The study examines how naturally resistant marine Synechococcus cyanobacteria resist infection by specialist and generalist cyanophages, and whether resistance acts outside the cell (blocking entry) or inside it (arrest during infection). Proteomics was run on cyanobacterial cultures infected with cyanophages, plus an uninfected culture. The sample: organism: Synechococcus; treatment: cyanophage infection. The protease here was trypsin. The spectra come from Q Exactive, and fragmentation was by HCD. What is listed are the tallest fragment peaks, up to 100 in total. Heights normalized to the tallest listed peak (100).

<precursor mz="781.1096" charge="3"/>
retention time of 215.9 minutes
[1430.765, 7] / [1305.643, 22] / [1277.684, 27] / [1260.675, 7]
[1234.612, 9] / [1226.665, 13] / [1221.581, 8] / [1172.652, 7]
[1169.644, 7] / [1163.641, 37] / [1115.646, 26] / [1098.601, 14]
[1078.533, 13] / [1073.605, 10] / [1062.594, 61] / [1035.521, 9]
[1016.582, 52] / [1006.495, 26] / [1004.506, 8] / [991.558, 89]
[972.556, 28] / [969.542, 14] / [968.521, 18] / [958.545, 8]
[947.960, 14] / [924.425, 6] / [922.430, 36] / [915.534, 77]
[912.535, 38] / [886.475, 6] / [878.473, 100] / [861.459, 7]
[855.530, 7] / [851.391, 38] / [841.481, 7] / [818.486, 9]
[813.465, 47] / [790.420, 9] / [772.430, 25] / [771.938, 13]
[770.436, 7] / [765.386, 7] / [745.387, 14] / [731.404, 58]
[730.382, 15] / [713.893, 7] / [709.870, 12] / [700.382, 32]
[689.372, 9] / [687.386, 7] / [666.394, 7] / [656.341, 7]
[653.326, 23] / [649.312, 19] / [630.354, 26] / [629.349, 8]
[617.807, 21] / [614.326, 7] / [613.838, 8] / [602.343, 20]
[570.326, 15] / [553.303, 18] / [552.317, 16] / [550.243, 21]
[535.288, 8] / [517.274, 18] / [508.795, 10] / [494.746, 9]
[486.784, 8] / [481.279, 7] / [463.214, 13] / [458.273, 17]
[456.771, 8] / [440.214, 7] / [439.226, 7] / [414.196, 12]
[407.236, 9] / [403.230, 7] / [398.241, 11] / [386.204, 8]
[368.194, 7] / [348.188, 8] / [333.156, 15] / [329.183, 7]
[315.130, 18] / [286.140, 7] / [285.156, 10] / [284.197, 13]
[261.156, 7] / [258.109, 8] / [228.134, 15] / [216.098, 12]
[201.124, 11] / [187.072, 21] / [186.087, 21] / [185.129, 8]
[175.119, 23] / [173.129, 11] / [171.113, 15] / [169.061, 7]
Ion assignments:
- y7, 818.486
- y8 +P, 915.534
- y8^2, 458.273
- y9 +T, 1016.582
- y9^2, 508.795
- y10 +V, 1115.646
- b5, 629.349
- b6 +A, 700.382
- b7 +L, 813.465
- b7^2, 407.236
- b8 +V, 912.535
- b8^2, 456.771
- b10 +GE, 1098.601
- b11 +Q, 1226.665
- b11^2, 613.838
- b13^2 +VT, 713.893
- int ALV, 284.197
- int VGE, 286.140
- int GEQ, 315.130
- int QVT, 329.183
- int VGEQ, 414.196
- int PSMLNL, 656.341
First choice: K[+57.0215]MALQALVGEQVTPSMLNLLK
Confidence: tentative, 50%
Alternative assignments: KM[+57.0215]ALQALVGEQVTPSMLNLLK - doubtful, 15%
The doubt is over which residue is modified.